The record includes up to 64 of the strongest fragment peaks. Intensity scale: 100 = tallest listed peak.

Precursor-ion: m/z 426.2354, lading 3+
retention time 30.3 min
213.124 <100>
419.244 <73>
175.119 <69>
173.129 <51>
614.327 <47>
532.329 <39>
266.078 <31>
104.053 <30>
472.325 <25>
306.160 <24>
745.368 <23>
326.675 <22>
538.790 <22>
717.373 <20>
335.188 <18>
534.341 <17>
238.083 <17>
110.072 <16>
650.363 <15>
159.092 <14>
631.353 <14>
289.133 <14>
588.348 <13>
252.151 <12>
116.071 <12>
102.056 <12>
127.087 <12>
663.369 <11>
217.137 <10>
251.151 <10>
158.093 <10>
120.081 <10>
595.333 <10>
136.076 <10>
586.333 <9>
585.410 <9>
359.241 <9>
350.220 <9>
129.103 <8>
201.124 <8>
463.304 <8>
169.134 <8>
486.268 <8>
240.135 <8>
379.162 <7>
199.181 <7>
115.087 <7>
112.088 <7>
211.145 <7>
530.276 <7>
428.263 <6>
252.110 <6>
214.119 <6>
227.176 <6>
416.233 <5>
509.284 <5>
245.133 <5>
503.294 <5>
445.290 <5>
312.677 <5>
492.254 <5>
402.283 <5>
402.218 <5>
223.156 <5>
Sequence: SLREQMLLMR
Certainty: 0.99
PTMs: none; Theoretical neutral mass: 1275.6791 Da; Error: +4.1 ppm; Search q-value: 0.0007; Protein match: Putative Peptidylprolyl isomerase (NITINOP_1467, A0A0S4KTD7); Observed mass: 1275.684 Da
Assignments:
- 102.06: imm. E
- 104.05: imm. M
- 112.09: imm. R-NH3
- 158.09: y1-NH3
- 173.13: a2
- 175.12: y1
- 199.18: int. LL-CO
- 201.12: b2
- 217.14: int. ML-CO
- 227.18: int. LL
- 245.13: int. ML
- 289.13: y2-NH3
- 306.16: y2
- 402.22: y3-NH3
- 419.24: y3
- 486.27: b4
- 530.28: y8-NH3^2
- 532.33: y4
- 538.79: y8^2
- 586.33: y9-H2O^2
- 595.33: y9^2
- 614.33: b5
- 663.37: y5
- 717.37: a6
- 745.37: b6

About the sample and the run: Derived from Candidatus Nitrospira inopinata. enzyme=trypsin. Precursors were fragmented using HCD; instrument: Q Exactive HF.